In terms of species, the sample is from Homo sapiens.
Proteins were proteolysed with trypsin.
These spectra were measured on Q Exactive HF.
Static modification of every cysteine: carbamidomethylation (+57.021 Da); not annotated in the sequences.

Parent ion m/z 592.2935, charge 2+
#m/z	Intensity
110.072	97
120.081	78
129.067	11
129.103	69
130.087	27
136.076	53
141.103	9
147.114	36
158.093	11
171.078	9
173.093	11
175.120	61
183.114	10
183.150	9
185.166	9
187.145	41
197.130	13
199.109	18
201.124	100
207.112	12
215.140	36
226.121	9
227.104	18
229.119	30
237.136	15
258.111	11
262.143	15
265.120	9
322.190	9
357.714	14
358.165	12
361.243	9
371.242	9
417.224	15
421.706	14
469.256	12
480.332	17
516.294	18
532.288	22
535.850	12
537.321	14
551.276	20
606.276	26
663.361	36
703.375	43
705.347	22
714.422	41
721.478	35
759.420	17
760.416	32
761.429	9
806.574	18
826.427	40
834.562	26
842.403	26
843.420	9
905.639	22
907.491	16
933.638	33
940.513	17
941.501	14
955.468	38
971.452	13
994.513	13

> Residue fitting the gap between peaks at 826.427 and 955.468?
The residue mass of glutamate (E) is 129.043, which matches the gap of 129.041.

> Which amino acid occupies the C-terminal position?
The residue is arginine (R).

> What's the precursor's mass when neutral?
A neutral mass of 1182.572 Da follows from (m/z − 1.00728) × 2.

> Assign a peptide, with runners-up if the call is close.
DIEYFVNQR
Conf.: 99%

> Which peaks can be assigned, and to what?
120.081,immonium F
136.076,immonium Y
158.093,y1-NH3
175.120,y1
201.124,a2
229.119,b2
358.165,b3
417.224,y3
516.294,y4
663.361,y5
826.427,y6
955.468,y7

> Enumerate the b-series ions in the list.
b2 and b3.

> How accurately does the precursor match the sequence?
With a calculated m/z of 592.2907, the error comes to +4.7 ppm.